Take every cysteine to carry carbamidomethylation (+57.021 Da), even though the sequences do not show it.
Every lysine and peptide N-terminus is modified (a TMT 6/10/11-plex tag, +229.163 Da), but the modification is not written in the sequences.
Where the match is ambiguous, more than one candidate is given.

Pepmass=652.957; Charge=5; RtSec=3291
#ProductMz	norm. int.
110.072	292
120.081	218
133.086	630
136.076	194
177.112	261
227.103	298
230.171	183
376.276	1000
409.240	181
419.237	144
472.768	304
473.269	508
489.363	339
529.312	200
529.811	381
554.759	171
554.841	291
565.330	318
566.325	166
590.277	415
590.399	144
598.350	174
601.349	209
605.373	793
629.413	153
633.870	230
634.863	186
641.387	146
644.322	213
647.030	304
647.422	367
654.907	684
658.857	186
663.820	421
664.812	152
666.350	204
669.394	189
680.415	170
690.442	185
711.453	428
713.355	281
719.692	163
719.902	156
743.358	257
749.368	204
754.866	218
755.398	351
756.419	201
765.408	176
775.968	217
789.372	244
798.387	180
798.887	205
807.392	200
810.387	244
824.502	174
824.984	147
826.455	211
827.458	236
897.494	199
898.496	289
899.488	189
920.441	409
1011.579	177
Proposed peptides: none found

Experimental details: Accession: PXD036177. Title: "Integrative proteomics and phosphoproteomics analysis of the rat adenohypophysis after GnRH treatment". Sample from Rattus norvegicus. Experimental condition: material: adenohypophysis; multiplexed conditions: negative control and GnRH (gonadorelin) treated. The digest was prepared with trypsin. Fragmentation: HCD; instrument: Q Exactive HF.